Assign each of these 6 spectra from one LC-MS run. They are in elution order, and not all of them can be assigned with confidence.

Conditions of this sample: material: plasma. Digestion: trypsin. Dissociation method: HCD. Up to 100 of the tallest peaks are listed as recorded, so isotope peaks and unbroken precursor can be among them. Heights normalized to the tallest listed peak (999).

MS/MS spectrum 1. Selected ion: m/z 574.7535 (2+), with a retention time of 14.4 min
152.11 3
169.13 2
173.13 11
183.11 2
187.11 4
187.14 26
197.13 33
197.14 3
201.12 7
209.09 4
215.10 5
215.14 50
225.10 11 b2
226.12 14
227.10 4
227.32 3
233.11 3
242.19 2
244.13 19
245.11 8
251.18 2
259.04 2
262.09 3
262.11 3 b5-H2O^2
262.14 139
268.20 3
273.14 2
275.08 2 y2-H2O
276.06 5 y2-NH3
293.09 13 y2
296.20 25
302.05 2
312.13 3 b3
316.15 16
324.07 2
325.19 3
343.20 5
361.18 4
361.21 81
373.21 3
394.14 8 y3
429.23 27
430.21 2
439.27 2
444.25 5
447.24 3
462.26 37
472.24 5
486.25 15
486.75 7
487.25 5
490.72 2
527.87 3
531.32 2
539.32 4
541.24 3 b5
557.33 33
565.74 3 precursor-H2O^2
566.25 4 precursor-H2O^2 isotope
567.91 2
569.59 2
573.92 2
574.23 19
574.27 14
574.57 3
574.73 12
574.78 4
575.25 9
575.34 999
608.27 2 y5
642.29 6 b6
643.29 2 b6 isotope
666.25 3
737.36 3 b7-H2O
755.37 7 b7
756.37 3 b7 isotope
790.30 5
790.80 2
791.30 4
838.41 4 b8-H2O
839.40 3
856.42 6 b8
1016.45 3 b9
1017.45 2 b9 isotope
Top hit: SHSTQTLTC[+57.0215]N
Posterior probability: 90%
Close rivals: none found
Precursor error: -0.3 ppm
Share of listed intensity explained: 5%
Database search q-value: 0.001
Termini: one end was not made by the enzyme

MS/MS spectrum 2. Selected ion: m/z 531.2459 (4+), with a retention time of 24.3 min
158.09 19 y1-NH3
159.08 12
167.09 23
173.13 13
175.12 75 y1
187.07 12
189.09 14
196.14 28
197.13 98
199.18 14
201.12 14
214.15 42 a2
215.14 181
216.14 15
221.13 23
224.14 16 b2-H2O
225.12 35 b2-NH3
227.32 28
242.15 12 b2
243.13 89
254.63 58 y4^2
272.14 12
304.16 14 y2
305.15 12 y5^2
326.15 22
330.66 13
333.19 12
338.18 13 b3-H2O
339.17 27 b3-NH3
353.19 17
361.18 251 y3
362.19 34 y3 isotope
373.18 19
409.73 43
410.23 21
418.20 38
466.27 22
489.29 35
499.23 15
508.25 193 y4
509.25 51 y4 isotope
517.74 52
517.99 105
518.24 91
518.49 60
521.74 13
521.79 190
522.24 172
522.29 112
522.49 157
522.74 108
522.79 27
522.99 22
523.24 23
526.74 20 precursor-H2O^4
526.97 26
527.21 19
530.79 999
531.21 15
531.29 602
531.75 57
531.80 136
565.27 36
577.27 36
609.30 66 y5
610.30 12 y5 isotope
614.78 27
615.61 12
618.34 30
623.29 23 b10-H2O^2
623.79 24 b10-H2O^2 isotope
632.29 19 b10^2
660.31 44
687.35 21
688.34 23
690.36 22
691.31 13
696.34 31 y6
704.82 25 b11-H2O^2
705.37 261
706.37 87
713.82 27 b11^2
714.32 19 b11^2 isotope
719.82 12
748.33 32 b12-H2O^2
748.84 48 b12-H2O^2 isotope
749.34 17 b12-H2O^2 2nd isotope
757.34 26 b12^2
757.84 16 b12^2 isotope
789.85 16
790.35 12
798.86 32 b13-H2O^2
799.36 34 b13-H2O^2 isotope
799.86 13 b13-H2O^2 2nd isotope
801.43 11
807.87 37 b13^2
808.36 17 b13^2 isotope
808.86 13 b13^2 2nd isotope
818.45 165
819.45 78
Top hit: QLNYKH[+57.0215]YDGSYSTFGER
Posterior probability: 35%
Close rivals: QLNYK[+57.0215]HYDGSYSTFGER, probability 30%; QLNYKHYD[+57.0215]GSYSTFGER, probability 5%

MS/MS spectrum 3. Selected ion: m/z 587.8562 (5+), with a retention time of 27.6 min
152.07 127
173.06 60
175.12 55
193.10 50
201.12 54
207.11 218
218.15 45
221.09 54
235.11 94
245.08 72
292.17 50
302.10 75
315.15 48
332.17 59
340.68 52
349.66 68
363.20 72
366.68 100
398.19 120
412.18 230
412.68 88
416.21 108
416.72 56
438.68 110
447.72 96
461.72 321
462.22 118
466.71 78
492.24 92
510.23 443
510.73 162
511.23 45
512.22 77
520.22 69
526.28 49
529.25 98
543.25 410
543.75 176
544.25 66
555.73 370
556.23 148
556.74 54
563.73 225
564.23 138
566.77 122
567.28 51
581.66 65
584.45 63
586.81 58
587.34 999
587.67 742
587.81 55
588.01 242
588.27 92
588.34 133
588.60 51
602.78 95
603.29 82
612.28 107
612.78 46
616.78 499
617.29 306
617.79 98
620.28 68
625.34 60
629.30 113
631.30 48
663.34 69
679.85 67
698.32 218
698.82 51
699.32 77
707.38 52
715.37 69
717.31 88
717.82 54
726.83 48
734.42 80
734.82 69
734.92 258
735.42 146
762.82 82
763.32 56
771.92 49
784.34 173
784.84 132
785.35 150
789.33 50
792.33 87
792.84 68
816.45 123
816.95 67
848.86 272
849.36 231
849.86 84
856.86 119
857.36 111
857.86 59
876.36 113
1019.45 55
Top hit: unassigned

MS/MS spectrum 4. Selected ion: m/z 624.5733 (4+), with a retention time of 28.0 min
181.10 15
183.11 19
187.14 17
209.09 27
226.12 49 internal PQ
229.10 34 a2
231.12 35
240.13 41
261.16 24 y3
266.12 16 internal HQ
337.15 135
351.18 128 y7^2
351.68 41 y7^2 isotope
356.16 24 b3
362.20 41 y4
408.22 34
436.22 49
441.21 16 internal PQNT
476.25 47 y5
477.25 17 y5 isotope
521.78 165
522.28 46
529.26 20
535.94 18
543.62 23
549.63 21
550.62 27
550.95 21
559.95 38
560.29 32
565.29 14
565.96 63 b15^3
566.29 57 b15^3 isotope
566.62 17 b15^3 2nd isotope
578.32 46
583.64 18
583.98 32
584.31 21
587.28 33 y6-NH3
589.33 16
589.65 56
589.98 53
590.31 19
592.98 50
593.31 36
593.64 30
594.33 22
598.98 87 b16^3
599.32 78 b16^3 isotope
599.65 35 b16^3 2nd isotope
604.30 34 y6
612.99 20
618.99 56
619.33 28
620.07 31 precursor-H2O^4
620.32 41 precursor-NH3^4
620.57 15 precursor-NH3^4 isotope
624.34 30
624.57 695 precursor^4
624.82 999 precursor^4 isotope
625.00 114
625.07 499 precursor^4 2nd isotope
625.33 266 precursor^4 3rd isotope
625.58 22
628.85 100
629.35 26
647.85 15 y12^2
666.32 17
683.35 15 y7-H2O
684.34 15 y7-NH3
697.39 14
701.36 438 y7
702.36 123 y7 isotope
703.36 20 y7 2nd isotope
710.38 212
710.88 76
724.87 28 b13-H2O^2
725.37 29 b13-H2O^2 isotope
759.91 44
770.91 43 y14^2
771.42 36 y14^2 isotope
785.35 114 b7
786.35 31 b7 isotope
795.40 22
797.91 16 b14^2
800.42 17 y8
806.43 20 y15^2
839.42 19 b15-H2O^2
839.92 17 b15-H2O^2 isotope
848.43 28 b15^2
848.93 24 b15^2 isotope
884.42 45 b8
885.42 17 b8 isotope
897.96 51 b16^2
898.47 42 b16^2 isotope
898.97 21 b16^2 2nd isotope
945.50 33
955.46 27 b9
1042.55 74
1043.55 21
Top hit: C[+39.9949]LVEKGDVAFVKHQTVPQNTGGK
Posterior probability: 70%
Close rivals: none found

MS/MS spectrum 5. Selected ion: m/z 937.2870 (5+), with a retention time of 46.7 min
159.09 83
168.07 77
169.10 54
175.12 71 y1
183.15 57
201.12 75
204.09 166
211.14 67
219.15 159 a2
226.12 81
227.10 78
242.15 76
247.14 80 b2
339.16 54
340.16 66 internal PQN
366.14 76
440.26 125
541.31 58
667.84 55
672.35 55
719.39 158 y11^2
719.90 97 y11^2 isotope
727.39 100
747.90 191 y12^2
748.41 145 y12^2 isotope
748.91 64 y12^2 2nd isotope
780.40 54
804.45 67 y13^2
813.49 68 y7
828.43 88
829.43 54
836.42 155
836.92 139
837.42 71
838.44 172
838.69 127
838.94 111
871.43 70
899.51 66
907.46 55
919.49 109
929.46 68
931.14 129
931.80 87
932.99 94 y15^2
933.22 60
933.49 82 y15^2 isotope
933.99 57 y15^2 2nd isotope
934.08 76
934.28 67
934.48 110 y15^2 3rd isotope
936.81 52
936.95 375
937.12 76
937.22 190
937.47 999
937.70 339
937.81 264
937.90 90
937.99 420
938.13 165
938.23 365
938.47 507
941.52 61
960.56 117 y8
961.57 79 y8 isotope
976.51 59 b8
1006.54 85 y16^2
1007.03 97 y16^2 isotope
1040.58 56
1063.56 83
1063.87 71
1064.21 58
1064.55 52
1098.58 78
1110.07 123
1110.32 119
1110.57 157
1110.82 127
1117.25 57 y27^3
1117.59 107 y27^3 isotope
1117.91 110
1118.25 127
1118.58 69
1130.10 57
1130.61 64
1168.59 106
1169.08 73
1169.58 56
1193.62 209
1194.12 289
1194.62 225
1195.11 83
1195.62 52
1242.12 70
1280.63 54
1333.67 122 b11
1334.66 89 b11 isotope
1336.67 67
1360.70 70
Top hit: VFDEFKPLVEEPQNLIKQNC[+57.0215]ELFEQLGE[+57.0215]YKFQNALLVR
Posterior probability: 35%
Close rivals: none found

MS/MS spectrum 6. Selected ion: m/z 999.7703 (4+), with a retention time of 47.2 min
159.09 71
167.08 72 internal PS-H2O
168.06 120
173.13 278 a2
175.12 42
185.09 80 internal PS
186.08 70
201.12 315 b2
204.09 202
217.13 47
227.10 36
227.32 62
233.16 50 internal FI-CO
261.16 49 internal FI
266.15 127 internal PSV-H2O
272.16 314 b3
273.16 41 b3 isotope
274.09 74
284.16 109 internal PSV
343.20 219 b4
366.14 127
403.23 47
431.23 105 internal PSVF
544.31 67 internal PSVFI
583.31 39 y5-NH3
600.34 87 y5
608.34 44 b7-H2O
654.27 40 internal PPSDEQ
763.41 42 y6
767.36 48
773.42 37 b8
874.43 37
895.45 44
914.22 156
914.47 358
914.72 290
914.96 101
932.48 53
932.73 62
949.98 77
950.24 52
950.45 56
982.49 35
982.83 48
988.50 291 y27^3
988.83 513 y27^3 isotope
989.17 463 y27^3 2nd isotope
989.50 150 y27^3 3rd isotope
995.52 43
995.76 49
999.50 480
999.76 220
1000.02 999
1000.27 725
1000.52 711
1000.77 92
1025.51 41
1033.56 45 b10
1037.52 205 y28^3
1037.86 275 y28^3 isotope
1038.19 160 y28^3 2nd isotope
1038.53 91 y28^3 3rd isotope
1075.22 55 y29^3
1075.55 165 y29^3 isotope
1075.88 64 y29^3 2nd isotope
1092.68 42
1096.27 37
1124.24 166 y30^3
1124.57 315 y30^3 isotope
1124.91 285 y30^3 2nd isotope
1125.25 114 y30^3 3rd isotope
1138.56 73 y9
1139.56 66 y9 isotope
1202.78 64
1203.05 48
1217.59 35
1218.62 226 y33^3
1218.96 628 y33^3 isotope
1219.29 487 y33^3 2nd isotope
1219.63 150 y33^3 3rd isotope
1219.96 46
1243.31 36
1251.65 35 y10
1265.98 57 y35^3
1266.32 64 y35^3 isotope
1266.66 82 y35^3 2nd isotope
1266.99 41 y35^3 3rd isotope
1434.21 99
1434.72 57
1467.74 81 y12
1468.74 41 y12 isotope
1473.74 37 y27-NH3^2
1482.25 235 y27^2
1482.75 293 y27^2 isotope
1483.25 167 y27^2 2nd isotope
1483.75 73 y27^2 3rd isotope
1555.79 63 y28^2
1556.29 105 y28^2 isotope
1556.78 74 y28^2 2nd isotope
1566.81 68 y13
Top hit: TVAAPSVFIFPPSDEQLKSGTASVVCLLNNFYPREAK
Posterior probability: 99%
Close rivals: none found
Precursor error: +0.5 ppm
Share of listed intensity explained: 58%
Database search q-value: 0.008